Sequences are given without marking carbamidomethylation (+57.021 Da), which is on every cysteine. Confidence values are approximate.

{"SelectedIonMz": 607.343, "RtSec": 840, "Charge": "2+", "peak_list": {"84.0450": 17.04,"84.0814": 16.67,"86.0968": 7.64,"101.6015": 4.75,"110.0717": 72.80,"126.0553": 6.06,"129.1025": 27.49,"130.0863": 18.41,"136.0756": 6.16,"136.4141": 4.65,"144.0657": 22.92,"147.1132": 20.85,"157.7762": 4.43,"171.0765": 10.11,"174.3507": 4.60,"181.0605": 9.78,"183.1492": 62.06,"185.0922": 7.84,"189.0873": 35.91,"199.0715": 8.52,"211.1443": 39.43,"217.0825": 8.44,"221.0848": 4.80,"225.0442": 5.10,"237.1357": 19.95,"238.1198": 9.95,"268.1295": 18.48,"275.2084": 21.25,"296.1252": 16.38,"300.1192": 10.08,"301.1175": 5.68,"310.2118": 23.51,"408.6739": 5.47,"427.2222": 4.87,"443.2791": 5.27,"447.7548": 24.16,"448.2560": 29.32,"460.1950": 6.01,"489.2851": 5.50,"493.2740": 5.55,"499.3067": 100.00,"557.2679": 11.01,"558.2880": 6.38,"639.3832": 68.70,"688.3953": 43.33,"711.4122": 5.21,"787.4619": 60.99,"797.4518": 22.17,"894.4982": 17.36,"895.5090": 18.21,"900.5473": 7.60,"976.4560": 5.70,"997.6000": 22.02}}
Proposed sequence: DTPIVLQGDKK
Estimated confidence: confident
Mods: none | Chemical formula: C53H92N14O18 | Monoisotopic mass: 1212.6714 Da | Share of listed intensity explained: 63% | Backbone bonds with an ion: 7 of 10 | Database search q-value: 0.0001 | Protein: Putative biopolymer transport protein ExbD-like 2 (HP_1446, P64101) | Organism: Helicobacter pylori | Residues the ladder does not order: D1-T2, Q7-D9
Ions assigned:
y9^2	499.3067
b6	639.3832
PI-CO internal	183.1492
y7	787.4619
y6	688.3953
PI internal	211.1443
a2	189.0873
y1-H2O	129.1025
PIV internal	310.2118
y9	997.6000
y2	275.2084
y1	147.1132
y1-NH3	130.0863
immonium Q-NH3	84.0450
immonium K-NH3	84.0814
b3-H2O	296.1252
b2-H2O	199.0715
b2	217.0825
immonium L/I	86.0968
y8	900.5473
y5-NH3	558.2880
QGD internal	301.1175
b4	427.2222

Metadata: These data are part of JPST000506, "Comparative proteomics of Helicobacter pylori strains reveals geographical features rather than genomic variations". Sample conditions: organism: Helicobacter pylori. The sample was digested using trypsin.